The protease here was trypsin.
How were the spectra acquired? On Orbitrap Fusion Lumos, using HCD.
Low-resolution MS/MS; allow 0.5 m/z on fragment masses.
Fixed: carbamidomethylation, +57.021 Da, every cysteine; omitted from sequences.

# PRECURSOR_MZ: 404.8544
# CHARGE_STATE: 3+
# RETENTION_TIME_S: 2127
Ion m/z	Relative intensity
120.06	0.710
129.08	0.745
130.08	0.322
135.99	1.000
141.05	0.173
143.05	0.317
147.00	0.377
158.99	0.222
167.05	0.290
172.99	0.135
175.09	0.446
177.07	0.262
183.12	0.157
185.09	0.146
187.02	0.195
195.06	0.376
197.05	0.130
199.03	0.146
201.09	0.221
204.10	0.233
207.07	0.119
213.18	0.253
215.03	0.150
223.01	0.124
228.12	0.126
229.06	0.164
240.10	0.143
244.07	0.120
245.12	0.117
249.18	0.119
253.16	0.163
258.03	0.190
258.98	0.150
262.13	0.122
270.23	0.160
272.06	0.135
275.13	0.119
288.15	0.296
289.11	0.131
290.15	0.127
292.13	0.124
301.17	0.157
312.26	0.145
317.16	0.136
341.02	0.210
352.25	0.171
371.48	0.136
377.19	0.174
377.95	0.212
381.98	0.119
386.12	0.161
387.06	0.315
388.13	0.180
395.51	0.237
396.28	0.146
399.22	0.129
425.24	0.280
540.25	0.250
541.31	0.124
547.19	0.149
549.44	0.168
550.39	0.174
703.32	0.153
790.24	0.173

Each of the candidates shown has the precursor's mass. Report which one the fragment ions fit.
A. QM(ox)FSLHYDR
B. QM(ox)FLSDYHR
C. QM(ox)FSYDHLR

C, that is, QM(ox)FSYDHLR. The counts of b and y ions that match are 6 for A, 4 for B and 10 for C.

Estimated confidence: very strong, 99%
Matched peaks:
y1: 175.09
y2: 288.15
y3: 425.24
y4: 540.25
y5: 703.32
y5(2+): 352.25
y6: 790.24
imm(F): 120.06
imm(Y): 135.99